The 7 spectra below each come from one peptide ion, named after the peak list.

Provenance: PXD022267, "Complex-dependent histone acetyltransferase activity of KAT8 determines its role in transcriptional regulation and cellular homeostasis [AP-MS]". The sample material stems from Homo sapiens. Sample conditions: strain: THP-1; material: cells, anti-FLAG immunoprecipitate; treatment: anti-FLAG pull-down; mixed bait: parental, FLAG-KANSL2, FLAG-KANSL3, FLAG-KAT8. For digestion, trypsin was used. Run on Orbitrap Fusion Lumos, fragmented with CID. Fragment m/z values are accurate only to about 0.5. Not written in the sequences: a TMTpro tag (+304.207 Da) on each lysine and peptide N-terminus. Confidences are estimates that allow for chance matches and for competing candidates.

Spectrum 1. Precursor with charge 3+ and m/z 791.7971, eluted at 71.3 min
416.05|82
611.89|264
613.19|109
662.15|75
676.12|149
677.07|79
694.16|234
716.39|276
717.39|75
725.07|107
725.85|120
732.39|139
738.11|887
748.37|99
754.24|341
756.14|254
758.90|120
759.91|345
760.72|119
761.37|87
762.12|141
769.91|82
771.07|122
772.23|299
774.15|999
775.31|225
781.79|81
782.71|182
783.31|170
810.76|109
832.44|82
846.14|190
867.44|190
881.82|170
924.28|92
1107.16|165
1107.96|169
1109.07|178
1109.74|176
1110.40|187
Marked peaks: y8 (754.24), y9 +L (867.44), y10 +G (924.28), y15(2+) (762.12), b10(2+) (846.14), b11(2+) +A (881.82), b2-H2O (832.44)
First choice: KINQEEVGLAAPAPTAR (0.90)
Theoretical neutral mass: 2372.3673 Da; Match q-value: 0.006; From protein: Myeloid cell nuclear differentiation antigen (MNDA, P41218); Order not shown by the fragments: K1-I2, N3-V7, P12-R17

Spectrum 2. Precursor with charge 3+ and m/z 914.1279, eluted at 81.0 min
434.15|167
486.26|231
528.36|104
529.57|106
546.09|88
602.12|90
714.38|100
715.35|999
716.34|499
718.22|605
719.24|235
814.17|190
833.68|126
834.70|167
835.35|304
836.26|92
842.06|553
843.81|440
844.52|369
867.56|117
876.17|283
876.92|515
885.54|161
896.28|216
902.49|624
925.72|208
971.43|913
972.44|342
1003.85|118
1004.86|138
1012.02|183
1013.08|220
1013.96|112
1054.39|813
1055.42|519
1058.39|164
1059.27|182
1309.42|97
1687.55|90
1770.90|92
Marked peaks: y5 (546.09), y7 +TA (718.22), y10 +PGV (971.43), y10(2+) (486.26), y11 +S (1058.39), y18(2+) (843.81), b1 +E (434.15), b3 +PA (602.12), b4 +L (715.35), b7 +PLE (1054.39), b14(2+) (842.06), b15(2+) +S (885.54), b18(2+) +PGV (1012.02), y18-H2O(2+) (834.70), y21-NH3(2+) or y21-H2O(2+) (1004.86), b4 M+1 (716.34), y7 M+1 (719.24), y10 M+1 (972.44), b7 M+1 (1055.42)
First choice: EPALPLEPDSGGNTSPGVTANGEAR (0.90)
Theoretical neutral mass: 2739.3636 Da; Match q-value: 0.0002; From protein: Rho guanine nucleotide exchange factor 2 (ARHGEF2, Q92974); Order not shown by the fragments: P2-A3, P5-E7, P8-T14, P16-V18, T19-A20, N21-R25

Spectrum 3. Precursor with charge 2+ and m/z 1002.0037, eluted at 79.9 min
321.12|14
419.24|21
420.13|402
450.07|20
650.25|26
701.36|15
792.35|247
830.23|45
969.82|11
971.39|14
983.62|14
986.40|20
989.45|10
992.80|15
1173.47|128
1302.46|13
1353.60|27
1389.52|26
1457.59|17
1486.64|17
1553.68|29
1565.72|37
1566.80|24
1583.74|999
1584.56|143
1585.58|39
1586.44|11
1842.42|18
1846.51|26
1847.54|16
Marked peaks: y3 +FQR (450.07), y5 +AE (650.25), y8 +PLE (989.45), y10 +PS (1173.47), y12 +SE (1389.52), y13 +P (1486.64), y14 +P (1583.74), y14(2+) (792.35), b1 +D (420.13), b4 +PPS (701.36), b5 +E (830.23), b10 (1353.60), b12 +AE (1553.68), y8-H2O (971.39), y14-H2O (1565.72), a7 (986.40), y14-H2O M+1 (1566.80), y14 M+1 (1584.56)
First choice: DPPSEPSPLEAEFQR (0.99)
Theoretical neutral mass: 2001.9968 Da; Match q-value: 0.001; From protein: Receptor-type tyrosine-protein phosphatase C (PTPRC, P08575); Order not shown by the fragments: P6-S7, P8-E10, A11-E12, F13-R15

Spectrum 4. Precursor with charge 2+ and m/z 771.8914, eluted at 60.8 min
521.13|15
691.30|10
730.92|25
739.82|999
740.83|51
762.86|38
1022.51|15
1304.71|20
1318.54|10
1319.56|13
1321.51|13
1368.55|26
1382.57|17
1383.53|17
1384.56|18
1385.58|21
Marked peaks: b4 (691.30), b10 (1368.55), precursor-H2O(2+) (762.86)
First choice: SEGLTQSM[+15.9949]VDR (0.90)
Theoretical neutral mass: 1541.7680 Da; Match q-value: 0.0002; From protein: KAT8 regulatory NSL complex subunit 3 (KANSL3, Q9P2N6); Order not shown by the fragments: S1-L4, T5-D10

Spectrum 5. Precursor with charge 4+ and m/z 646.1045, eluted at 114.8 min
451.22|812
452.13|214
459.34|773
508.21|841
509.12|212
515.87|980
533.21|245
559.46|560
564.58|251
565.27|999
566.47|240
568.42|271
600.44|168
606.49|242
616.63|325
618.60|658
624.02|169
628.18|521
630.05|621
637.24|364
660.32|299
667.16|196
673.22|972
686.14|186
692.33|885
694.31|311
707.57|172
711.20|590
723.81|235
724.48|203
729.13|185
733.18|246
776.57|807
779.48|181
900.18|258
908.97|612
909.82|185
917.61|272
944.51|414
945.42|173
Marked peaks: y1 +K (451.22), y2 +G (508.21), y3 +G (565.27), y4 +E (694.31), y8(2+) (568.42), y9(2+) +T (618.60), y12(2+) +SDL (776.57), b3 +NLQ (660.32), b9(2+) (673.22), b13(2+) (908.97), b14(2+) +A (944.51), b11-H2O(2+) (779.48), b10(2+) or y11-H2O(2+) (723.81), y1 M+1 (452.13), y2 M+1 (509.12)
First choice: NLQQEISDLTEQIAEGGK (0.99)
Theoretical neutral mass: 2580.3892 Da; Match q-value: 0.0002; Order not shown by the fragments: N1-Q3, Q4-I6, S7-L9, E11-I13

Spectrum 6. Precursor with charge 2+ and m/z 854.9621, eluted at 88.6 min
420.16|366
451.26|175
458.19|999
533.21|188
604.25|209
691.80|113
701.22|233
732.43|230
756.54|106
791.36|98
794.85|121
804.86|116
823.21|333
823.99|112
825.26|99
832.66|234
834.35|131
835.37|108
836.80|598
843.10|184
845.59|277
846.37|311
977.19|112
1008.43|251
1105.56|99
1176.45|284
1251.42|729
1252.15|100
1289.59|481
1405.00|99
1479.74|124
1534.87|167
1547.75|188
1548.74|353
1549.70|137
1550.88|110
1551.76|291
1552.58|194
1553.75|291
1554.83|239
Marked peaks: y4 (458.19), y6 +QD (701.22), y9 +QFE (1105.56), y10 +A (1176.45), y11 +I (1289.59), b1 +D (420.16), b2 +I (533.21), b3 +A (604.25), b4 +Q (732.43), b6 +FE (1008.43), b8 +QD (1251.42)
First choice: DIAQFEQDGILR (0.99)
Theoretical neutral mass: 1707.9116 Da; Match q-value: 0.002; From protein: Oxysterol-binding protein-related protein 5 (OSBPL5, Q9H0X9); Order not shown by the fragments: F5-E6, Q7-D8, G9-R12

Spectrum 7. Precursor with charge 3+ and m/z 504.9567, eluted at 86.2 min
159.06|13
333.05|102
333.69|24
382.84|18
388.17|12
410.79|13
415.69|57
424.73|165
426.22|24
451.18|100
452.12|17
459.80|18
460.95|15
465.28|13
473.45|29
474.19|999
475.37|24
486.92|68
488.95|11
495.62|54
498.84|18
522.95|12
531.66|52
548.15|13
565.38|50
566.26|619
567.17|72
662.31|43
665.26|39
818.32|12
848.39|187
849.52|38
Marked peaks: y1 +K (451.18), y2 +D (566.26), y3 +V (665.26), y3(2+) (333.05), y4(2+) +W (426.22), b3 +LDE (662.31), b4 +W (848.39), b4(2+) (424.73), b5(2+) +V (474.19), b6(2+) +D (531.66), b4-H2O(2+) (415.69), immonium W (159.06), y1 M+1 (452.12), y2 M+1 (567.17), b4 M+1 (849.52)
First choice: LDEWVDK (0.99)
Theoretical neutral mass: 1511.8481 Da; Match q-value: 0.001; From protein: Histone acetyltransferase KAT8 (KAT8, Q9H7Z6); Order not shown by the fragments: L1-E3